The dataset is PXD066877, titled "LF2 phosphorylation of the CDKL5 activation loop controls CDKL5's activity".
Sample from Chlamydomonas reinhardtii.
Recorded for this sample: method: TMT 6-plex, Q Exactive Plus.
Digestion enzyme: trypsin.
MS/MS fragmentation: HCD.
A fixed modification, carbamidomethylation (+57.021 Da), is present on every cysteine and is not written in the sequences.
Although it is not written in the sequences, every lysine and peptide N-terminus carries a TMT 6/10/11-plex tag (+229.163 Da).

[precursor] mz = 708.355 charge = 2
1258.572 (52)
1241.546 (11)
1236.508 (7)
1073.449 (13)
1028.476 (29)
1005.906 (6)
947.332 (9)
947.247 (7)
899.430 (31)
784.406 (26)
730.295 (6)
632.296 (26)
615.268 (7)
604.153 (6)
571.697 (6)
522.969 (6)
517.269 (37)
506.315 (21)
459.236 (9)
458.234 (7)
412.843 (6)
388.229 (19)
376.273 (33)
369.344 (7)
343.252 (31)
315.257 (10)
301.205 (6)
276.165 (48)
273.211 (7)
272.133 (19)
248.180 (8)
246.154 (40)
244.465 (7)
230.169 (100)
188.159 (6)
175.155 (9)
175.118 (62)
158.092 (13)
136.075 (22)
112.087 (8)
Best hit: LYYDDEVNR
Reliability: 0.99
Modified residues: only the fixed ones
Elemental formula: C60[13C]4H95N14[15N]O21
Explained intensity: 61%
Bond coverage: 6 of 8
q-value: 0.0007
Precursor neutral mass: 1414.695 Da
Identified fragments: 175.118 y1 | 388.229 y3 | 517.269 y4 | 632.296 y5 | 1073.449 y8 | 343.252 b1 | 506.315 b2 | 784.406 b4 | 899.430 b5 | 1028.476 b6 | 158.092 y1-NH3 | 272.133 y2-NH3 | 615.268 y5-NH3 | 730.295 y6-NH3 | 315.257 a1 | 112.087 immonium R-NH3 | 136.075 immonium Y | 230.169 intact tag